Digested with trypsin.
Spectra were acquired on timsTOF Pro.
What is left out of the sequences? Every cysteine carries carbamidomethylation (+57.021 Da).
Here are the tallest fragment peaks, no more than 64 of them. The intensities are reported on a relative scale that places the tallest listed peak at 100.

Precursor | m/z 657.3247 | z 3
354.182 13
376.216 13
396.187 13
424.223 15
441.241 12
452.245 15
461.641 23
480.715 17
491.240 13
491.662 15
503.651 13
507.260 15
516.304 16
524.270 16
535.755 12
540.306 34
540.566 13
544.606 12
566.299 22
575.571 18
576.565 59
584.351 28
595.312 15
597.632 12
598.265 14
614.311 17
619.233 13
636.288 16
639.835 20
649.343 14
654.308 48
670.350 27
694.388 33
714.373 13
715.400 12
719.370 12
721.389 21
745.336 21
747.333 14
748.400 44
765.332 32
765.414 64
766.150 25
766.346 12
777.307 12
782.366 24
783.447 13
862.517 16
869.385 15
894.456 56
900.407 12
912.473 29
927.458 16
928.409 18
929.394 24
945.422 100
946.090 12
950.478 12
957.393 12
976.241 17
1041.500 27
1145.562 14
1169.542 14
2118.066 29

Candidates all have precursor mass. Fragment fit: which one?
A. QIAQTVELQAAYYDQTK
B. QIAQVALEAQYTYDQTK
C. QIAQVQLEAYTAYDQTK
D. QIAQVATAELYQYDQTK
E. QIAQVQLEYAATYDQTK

D, QIAQVATAELYQYDQTK.

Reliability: 99%
Labelled peaks: y3+ = 376.216 | y4+ = 491.240 | y5+ = 654.308 | y6+ = 782.366 | y7+ = 945.422 | b4+ = 441.241 | b5+ = 540.306 | b8+ = 783.447 | b9+ = 912.473 | y5-H2O+ = 636.288 | y6-NH3+ = 765.332 | y7-NH3+ = 928.409 | y8-NH3+ = 1041.500 | y9-H2O+ = 1169.542 | b4-NH3+ = 424.223 | b7-H2O+ = 694.388 | b8-H2O+ = 765.414 | b9-H2O+ = 894.456